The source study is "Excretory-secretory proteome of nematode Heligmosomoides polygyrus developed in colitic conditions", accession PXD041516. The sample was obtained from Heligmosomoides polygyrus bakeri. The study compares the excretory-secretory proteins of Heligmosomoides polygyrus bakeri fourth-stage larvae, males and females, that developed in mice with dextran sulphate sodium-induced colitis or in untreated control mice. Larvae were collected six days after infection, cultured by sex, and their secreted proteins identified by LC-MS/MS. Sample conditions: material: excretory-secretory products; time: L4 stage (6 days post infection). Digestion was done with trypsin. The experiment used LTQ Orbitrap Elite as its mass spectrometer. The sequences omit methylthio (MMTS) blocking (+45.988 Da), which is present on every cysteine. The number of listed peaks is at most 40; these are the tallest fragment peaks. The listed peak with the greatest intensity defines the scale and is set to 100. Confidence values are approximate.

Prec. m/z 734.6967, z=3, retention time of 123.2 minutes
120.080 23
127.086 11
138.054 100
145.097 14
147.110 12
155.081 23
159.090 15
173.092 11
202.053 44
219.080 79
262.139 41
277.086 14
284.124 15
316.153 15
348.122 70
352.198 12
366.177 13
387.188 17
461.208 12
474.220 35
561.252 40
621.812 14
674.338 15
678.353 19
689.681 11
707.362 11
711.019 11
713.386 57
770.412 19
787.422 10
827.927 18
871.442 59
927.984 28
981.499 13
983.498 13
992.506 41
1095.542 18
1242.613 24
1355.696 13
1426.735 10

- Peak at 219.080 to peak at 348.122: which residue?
  Delta = 129.042; match: glutamate (E) (residue mass 129.043).

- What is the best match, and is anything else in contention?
  AM[Oxidation]ELSDLALFNGHLISPDDK
Conf.: confident, 99%

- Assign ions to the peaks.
  m/z 219.080: b(2)
m/z 348.122: b(3)
m/z 871.442: y(16)++
m/z 992.506: y(18)++
m/z 262.139: y(2)
m/z 561.252: y(5)
m/z 474.220: y(4)
m/z 927.984: y(17)++
m/z 1242.613: y(11)
m/z 155.081: b(2)-CH4SO
m/z 120.080: Imm-F
m/z 770.412: y(14)++
m/z 678.353: y(12)++
m/z 1095.542: y(10)
m/z 827.927: y(15)++
m/z 387.188: int. SDLA
m/z 284.124: b(3)-CH4SO
m/z 316.153: int. LSD
m/z 674.338: y(6)
m/z 621.812: y(11)++
m/z 277.086: int. M[Oxidation]E
m/z 981.499: y(9)
m/z 983.498: y(18)-H2O++
m/z 1355.696: y(12)
m/z 461.208: b(4)
m/z 711.019: y(19)+++
m/z 1426.735: y(13)
m/z 787.422: y(7)